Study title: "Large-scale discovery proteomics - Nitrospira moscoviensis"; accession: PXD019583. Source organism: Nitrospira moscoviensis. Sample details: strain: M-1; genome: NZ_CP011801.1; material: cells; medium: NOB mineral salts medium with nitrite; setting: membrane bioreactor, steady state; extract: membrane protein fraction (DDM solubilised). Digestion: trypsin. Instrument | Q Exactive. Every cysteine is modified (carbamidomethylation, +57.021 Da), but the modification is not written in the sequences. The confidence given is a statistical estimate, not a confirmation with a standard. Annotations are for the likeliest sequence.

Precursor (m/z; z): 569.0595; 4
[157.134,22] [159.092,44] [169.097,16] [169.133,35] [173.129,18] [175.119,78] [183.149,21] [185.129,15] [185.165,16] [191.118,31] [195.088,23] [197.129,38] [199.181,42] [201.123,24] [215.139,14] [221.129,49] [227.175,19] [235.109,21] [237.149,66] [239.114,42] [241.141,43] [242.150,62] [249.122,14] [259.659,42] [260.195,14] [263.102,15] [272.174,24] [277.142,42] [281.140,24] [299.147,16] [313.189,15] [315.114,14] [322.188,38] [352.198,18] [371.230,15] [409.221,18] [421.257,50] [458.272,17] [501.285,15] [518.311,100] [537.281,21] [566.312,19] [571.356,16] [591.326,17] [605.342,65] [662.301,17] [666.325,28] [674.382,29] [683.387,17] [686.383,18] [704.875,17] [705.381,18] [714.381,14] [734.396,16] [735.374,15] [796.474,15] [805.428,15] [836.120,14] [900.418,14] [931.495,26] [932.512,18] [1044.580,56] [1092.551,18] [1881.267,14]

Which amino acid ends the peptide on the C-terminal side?
R = arginine.

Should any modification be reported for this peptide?
The answer is no.

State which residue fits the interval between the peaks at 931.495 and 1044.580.
The difference is 113.085, which corresponds to leucine or isoleucine (L/I), residue mass 113.084.

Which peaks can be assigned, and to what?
{"y1": 175.119, "y2": 322.188, "y3": 421.257, "y4": 518.311, "y4++": 259.659, "y5": 605.342, "b2": 249.122, "b9": 931.495, "b10": 1044.580, "b11++": 591.326, "y4-NH3": 501.285, "b14-H2O++": 704.875, "a2": 221.129, "int(LHGT)": 409.221, "b14-H2O++ iso1": 705.381}

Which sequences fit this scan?
TFGRVDAALLHGTSLESPVFR
Confidence: 99%